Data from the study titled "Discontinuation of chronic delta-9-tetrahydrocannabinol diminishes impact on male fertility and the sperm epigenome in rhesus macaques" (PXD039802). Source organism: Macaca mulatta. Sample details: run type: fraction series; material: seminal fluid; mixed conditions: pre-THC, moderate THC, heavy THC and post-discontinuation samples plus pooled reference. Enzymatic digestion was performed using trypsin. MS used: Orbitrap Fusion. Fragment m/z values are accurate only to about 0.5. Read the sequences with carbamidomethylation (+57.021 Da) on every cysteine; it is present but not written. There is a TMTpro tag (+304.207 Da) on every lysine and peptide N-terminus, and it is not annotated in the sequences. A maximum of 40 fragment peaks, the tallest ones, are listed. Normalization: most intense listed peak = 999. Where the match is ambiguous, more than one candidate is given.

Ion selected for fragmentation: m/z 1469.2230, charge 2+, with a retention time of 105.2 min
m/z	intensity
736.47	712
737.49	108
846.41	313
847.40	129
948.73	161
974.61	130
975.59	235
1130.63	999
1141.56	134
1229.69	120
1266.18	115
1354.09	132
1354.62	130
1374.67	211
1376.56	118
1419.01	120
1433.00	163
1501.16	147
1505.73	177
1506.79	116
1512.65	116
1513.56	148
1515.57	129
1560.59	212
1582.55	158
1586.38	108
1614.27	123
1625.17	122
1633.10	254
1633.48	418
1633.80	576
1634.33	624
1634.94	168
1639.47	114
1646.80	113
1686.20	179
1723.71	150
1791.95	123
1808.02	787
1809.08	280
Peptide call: GQFVPVGGTWVEMDGNLPSGEAMVR [90%]
Modifications: only the fixed ones
Mass error: -5.8 ppm
Intensity explained: 40%
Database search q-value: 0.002
Protein match: Alpha-mannosidase 2C1 (MAN2C1, I0FGW0)
Location: 324-348
Residues the ladder does not order: G1-V4, P5-V11, M13-D14, G15-L17, P18-R25
Ion assignments:
b4 736.47
b4 M+1 737.49
y8 846.41
y8 M+1 847.40
y11 1130.63
y13 1376.56
y14 1505.73
y14 M+1 1506.79
b14 1808.02
b14 M+1 1809.08